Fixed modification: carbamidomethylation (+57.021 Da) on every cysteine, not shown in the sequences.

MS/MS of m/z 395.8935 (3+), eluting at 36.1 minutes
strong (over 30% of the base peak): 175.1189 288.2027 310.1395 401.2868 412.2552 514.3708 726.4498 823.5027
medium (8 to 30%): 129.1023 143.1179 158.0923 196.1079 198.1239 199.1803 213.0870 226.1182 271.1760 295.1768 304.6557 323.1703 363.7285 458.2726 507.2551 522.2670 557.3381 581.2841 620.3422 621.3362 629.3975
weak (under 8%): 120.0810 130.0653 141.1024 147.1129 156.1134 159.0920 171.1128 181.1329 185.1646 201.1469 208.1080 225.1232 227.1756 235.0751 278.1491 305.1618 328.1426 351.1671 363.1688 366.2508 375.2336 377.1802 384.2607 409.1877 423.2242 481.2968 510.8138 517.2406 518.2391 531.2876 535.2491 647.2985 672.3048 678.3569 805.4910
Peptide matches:
- M(ox)SKPPDLLLR (99%)
Elemental formula: C52H92N14O15S
Precursor mass error: -0.0 ppm
Share of listed intensity explained: 69%
Backbone bonds with an ion: 8 of 9
From protein: Lactosylceramide 4-alpha-galactosyltransferase (A4GALT, Q9NPC4)
Protein positions: 1-10
Measured neutral mass: 1184.659 Da
Order not fixed by the main ion series: M1-S2
Peak annotations: 288.20 y2, 401.29 y3, 412.26 y7^2, 514.37 y4, 726.45 y6, 175.12 y1, 310.14 internal PPD, 823.50 y7, 629.40 y5, 363.73 y6^2, 271.18 y2-NH3, 199.18 internal LL-CO, 158.09 y1-NH3, 213.09 internal PD, 227.18 internal LL, 672.30 b6, 423.22 internal PPDL, 201.15 y3^2, 384.26 y3-NH3, 363.17 b3, 328.14 b6-NH3^2, 235.08 b2, 510.81 y9-H2O^2, 805.49 y7-H2O

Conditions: Organism: Homo sapiens. The digesting enzyme was trypsin. Method used for fragmentation: HCD.